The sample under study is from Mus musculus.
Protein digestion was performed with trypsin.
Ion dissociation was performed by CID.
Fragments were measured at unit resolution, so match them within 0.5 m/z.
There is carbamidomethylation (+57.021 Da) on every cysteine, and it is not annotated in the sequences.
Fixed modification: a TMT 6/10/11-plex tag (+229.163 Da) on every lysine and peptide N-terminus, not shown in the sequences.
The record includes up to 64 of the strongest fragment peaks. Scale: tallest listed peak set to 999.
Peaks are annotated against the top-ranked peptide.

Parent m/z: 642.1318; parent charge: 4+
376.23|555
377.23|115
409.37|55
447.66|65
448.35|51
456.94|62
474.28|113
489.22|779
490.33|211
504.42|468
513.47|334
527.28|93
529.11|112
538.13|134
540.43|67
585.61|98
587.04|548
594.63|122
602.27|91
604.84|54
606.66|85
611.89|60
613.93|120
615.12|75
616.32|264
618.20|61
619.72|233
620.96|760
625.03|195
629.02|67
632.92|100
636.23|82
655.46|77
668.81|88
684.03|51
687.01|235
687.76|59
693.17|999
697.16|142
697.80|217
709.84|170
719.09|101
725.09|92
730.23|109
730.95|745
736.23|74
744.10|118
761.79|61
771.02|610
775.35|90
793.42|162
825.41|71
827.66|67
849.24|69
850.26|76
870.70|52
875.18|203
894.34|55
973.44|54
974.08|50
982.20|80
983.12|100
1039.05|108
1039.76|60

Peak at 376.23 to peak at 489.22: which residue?
For a gap of 112.99, the match is leucine or isoleucine (L/I), with residue mass 113.08.

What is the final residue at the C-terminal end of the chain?
The residue is lysine (K).

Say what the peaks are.
376.23 y1 +K; 489.22 y2 +L; 602.27 y3 +L; 730.23 y4 +Q; 409.37 y5²⁺ +S; 540.43 y7²⁺ +VY; 604.84 y8²⁺ +E; 668.81 y9²⁺ +Q; 771.02 y11²⁺ +FG; 827.66 y12²⁺ +L; 527.28 b3 +LAL; 825.41 b6 +IGQ; 513.47 b8²⁺ +SL; 587.04 b9²⁺ +F; 744.10 b12²⁺ +GQE; 793.42 b13²⁺ +V; 875.18 b14²⁺ +Y; 1039.05 b17²⁺ +SQL; 377.23 y1 isotope; 490.33 y2 isotope

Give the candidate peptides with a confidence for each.
LALIGQSLFGQEVYSQLLK
Estimated confidence: firm, 99%
Other candidates: n/a